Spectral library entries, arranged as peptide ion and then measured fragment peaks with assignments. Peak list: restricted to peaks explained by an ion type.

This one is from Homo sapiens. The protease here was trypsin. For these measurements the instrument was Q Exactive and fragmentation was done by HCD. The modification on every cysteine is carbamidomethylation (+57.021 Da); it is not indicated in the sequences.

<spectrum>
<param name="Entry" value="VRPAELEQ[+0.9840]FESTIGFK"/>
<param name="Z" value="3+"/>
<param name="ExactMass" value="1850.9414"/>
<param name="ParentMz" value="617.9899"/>
<ms2>
  <pt mz="129.10" intensity="42" ann="y1-H2O"/>
  <pt mz="130.09" intensity="19" ann="y1-NH3"/>
  <pt mz="147.11" intensity="31" ann="y1"/>
  <pt mz="169.10" intensity="12" ann="int. PA"/>
  <pt mz="187.15" intensity="15" ann="int. TI-CO"/>
  <pt mz="215.14" intensity="14" ann="int. TI"/>
  <pt mz="239.15" intensity="29" ann="b2-NH3"/>
  <pt mz="241.08" intensity="10" ann="int. EQ[+0.9840]-H2O"/>
  <pt mz="243.14" intensity="12" ann="int. EL"/>
  <pt mz="249.12" intensity="21" ann="int. Q[+0.9840]F-CO"/>
  <pt mz="256.18" intensity="21" ann="b2"/>
  <pt mz="259.09" intensity="10" ann="int. EQ[+0.9840]"/>
  <pt mz="277.12" intensity="24" ann="int. Q[+0.9840]F"/>
  <pt mz="294.18" intensity="15" ann="y2"/>
  <pt mz="298.14" intensity="11" ann="int. PAE"/>
  <pt mz="351.21" intensity="45" ann="y3"/>
  <pt mz="464.29" intensity="25" ann="y4"/>
  <pt mz="525.32" intensity="18" ann="a5"/>
  <pt mz="553.31" intensity="100" ann="b5"/>
  <pt mz="565.33" intensity="14" ann="y5"/>
  <pt mz="638.40" intensity="21" ann="a6"/>
  <pt mz="652.37" intensity="59" ann="y6"/>
  <pt mz="666.40" intensity="66" ann="b6"/>
  <pt mz="763.40" intensity="10" ann="y7-H2O"/>
  <pt mz="781.41" intensity="55" ann="y7"/>
  <pt mz="795.44" intensity="55" ann="b7"/>
  <pt mz="896.49" intensity="15" ann="a8"/>
  <pt mz="924.48" intensity="65" ann="b8"/>
  <pt mz="928.48" intensity="37" ann="y8"/>
  <pt mz="1057.53" intensity="16" ann="y9"/>
  <pt mz="1071.55" intensity="10" ann="b9"/>
</ms2>
</spectrum>
Probability correct: 0.99